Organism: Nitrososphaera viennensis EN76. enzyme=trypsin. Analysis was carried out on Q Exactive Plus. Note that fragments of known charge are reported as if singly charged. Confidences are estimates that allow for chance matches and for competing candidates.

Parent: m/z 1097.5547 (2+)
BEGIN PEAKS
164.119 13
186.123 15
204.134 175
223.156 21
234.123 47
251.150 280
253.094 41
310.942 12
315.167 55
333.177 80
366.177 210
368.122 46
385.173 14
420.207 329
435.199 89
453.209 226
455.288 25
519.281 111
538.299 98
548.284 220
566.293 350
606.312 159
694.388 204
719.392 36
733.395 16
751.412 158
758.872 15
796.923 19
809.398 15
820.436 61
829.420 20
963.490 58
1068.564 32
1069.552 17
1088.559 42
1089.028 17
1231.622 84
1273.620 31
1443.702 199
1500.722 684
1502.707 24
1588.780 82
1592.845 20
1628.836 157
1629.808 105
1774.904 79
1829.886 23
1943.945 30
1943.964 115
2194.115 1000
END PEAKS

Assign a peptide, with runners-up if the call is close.
LHDSLKGPDYFTTLSVSEGK
Estimated probability: 0.99

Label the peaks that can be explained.
y2-H2O+ 186.123 | y2+ 204.134 | a2+ 223.156 | b2+ 251.150 | int(HD) 253.094 | y3-H2O+ 315.167 | y3+ 333.177 | b3+ 366.177 | y4+ 420.207 | b4-H2O+ 435.199 | b4+ 453.209 | y5+ 519.281 | a5+ 538.299 | b5-H2O+ 548.284 | b5+ 566.293 | y6+ 606.312 | b6+ 694.388 | y7+ 719.392 | b7-H2O+ 733.395 | b7+ 751.412 | y8+ 820.436 | b15-H2O++ 829.420 | b9+ 963.490 | y10+ 1068.564 | p-H2O++ 1088.559 | y11+ 1231.622 | b11+ 1273.620 | y13+ 1443.702 | y14+ 1500.722 | b16+ 1774.904 | y18+ 1943.964 | p+ 2194.115

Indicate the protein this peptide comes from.
Uncharacterized protein (NVIE_029750, A0A060HL58), residues 80 to 99.

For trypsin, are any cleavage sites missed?
After K6; 1 in total.

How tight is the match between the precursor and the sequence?
A theoretical m/z of 1097.5550 puts the error at -0.2 ppm.